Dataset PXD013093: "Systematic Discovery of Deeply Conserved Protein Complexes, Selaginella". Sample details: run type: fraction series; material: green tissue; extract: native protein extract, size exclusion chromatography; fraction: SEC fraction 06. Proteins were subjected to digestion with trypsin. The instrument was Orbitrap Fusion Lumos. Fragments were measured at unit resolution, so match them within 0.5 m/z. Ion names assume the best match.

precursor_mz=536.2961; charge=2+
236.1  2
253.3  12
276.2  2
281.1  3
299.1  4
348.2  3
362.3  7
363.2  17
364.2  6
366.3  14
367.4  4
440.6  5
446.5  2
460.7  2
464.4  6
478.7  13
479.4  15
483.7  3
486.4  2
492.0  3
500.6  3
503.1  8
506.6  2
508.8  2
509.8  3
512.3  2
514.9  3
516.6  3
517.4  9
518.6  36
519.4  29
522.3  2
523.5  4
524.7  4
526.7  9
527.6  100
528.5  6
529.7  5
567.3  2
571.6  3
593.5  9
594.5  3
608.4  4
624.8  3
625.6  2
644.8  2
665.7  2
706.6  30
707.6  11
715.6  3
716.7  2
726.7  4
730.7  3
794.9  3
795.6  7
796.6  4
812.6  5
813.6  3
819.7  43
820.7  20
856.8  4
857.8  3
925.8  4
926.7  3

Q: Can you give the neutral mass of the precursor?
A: Neutral mass: 1070.578 Da; formula: (m/z − 1.00728) × 2.

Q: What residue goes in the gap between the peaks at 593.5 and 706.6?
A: The interval measures 113.1 and matches leucine or isoleucine (L/I), residue mass 113.1.

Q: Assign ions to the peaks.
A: 464.4: y4; 593.5: y5 +E; 706.6: y6 +L; 819.7: y7 +L; 253.3: b2 +DH; 366.3: b3 +L; 479.4: b4 +L; 608.4: b5 +E; 812.6: b7 +GF; 925.8: b8 +L; 348.2: b3-18; 527.6: parent-18^2; 367.4: b3 M+1; 594.5: y5 M+1; 707.6: y6 M+1; 813.6: b7 M+1; 820.7: y7 M+1

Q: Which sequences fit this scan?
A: DHLLEGFLK [0.99]

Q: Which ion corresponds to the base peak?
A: What appears at m/z 527.6 is parent-18^2, namely the whole peptide after loss of water.